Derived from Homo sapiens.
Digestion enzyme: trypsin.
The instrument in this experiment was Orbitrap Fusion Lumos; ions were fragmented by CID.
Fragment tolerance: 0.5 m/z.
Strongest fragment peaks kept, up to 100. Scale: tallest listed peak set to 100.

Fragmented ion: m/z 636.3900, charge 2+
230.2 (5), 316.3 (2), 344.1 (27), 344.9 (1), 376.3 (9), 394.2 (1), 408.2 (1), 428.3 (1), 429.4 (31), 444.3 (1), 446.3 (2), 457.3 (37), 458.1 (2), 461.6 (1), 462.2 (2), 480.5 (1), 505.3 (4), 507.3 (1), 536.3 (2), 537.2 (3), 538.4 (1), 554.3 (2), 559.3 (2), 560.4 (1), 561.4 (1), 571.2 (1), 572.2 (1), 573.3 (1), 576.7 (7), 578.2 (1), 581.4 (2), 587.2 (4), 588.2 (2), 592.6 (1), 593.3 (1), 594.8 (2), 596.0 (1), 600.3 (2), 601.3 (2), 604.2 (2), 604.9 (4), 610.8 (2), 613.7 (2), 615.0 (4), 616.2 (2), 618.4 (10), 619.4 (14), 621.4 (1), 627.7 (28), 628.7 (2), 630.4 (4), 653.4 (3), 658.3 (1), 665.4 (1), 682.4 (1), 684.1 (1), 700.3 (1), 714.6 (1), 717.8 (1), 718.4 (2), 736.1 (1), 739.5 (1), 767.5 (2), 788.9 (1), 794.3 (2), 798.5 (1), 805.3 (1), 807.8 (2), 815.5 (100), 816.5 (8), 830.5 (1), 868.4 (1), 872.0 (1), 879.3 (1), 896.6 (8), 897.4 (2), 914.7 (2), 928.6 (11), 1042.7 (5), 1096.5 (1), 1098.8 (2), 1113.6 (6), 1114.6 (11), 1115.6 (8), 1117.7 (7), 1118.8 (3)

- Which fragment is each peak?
  376.3 (y1); 505.3 (y2); 619.4 (y3); 815.5 (y5); 928.6 (y6); 344.1 (b1); 457.3 (b2); 653.4 (b4); 767.5 (b5); 896.6 (b6); 537.2 (b3-NH3); 316.3 (a1); 429.4 (a2); 627.7 (parent-H2O^2+); 458.1 (b2 isotope); 538.4 (b3-NH3 isotope); 816.5 (y5 isotope); 897.4 (b6 isotope)

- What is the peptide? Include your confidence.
  (tmt)-NIPVNEK(tmt) 99%

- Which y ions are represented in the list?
  y1, y2, y3, y5 and y6.